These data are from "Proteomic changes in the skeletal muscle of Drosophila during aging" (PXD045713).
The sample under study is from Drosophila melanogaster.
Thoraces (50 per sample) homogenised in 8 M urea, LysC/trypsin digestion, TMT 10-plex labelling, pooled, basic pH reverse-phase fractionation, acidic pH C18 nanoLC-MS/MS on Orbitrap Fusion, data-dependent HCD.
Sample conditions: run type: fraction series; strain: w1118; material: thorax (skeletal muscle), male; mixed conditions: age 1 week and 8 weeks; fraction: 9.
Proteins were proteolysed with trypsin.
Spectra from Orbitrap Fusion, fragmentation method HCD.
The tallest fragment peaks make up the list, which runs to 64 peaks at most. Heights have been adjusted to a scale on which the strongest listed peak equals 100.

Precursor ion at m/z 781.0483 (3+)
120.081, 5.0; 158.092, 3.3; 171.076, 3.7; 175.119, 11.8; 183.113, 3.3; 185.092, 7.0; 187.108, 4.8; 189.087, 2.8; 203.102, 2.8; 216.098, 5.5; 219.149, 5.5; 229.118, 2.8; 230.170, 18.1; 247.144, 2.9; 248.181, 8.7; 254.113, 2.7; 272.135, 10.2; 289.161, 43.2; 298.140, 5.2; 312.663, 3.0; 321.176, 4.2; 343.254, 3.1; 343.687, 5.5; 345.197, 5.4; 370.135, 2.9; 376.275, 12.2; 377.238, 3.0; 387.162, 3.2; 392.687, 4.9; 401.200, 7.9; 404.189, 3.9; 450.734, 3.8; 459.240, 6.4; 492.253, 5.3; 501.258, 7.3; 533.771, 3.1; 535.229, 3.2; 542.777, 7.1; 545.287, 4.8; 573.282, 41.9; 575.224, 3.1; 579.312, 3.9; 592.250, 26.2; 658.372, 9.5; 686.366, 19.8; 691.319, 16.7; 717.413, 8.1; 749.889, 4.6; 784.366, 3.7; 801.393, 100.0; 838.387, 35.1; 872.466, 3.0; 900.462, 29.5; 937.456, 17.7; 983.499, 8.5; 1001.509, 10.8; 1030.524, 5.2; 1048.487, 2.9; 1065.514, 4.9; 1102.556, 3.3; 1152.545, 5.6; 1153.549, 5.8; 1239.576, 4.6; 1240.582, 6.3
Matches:
* [TMT6plex]-DNNIDVTTSSQVFVGMDNR [99%]
Modifications: a TMT 6/10/11-plex tag on the N-terminus; Share of listed intensity explained: 81%; Bond coverage: 18 of 18; Protein: Phosphoacetylglucosamine mutase (nst, Q9VTZ4); Protein positions: 116-134; Residues the ladder does not order: none
Fragment ions:
120.081 → immonium F
158.092 → y1-NH3+
171.076 → internal TS-H2O
175.119 → y1+
185.092 → internal TT-H2O
189.087 → internal TS
203.102 → internal TT
216.098 → internal SQ
219.149 → internal VF-CO
229.118 → internal ID
230.170 → whole tag
247.144 → internal VF
272.135 → y2-NH3+
289.161 → y2+
345.197 → b1+
387.162 → y3-NH3+
404.189 → y3+
459.240 → b2+
535.229 → y4+
545.287 → a3+
573.282 → b3+
575.224 → y5-NH3+
592.250 → y5+
658.372 → a4+
686.366 → b4+
691.319 → y6+
784.366 → b5-NH3+
801.393 → b5+
838.387 → y7+
872.466 → a6+
900.462 → b6+
937.456 → y8+
983.499 → b7-H2O+
1001.509 → b7+
1048.487 → y9-NH3+
1065.514 → y9+
1102.556 → b8+
1152.545 → y10+
1153.549 → y10+ isotope
1239.576 → y11+
1240.582 → y11+ isotope